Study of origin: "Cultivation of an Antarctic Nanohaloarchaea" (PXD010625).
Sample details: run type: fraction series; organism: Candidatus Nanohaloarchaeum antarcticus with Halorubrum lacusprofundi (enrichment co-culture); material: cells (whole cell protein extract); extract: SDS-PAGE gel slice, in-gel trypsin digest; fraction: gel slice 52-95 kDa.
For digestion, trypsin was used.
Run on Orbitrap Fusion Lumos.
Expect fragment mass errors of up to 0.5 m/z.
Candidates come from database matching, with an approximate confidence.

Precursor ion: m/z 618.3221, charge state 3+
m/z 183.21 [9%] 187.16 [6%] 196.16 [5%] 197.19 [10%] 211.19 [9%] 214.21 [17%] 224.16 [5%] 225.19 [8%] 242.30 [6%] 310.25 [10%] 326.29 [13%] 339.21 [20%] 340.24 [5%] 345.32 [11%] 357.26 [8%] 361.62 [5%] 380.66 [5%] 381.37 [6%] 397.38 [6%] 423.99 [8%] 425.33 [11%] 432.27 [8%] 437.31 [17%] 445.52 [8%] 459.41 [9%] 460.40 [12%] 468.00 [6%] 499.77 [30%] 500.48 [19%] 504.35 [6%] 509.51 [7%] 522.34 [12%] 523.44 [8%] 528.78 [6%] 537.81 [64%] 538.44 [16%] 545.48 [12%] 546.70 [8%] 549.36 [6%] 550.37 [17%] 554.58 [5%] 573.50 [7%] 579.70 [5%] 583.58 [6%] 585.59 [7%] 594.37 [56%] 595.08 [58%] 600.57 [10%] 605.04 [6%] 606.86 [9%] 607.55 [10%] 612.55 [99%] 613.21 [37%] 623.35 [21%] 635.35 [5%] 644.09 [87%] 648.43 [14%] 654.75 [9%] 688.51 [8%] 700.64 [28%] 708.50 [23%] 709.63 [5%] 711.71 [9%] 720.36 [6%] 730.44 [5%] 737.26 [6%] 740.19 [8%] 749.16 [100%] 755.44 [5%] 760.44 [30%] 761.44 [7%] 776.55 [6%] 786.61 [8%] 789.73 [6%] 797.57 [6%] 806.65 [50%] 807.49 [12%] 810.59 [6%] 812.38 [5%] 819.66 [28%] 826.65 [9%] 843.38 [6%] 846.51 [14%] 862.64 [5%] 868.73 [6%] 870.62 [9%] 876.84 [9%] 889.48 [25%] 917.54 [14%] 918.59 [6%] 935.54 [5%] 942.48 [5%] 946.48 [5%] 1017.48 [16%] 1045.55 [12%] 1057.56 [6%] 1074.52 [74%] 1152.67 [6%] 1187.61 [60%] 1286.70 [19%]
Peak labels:
345.32,y3 +VAR
460.40,y4 +D
623.35,y5 +Y
760.44,y6 +H
889.48,y7 +E
1017.48,y8 +Q
509.51,y8++
1074.52,y9 +G
537.81,y9++
1187.61,y10 +L
594.37,y10++
1286.70,y11 +V
644.09,y11++
700.64,y12++ +L
749.16,y13++ +P
499.77,y13+++
806.65,y14++ +D
242.30,b2 +QL
357.26,b3 +D
224.16,b2-H2O
225.19,b2-NH3
339.21,b3-H2O
437.31,b4-NH3
549.36,b5-H2O
550.37,b5-NH3
648.43,b6-H2O
606.86,b11-H2O++
688.51,b12-H2O++
214.21,a2
612.55,prec-H2O+++
Putative IDs:
#1 QLDPLVLGQEHYDVAR: 0.99
PTMs: none | Molecular formula: C82H129N23O26 | Calculated mass: 1851.9479 Da | Mass error: -1.9 ppm | Cleavages seen: 12 of 15 | Precursor neutral mass: 1851.944 Da | Residues whose order the peaks leave open: Q1-L2, V14-R16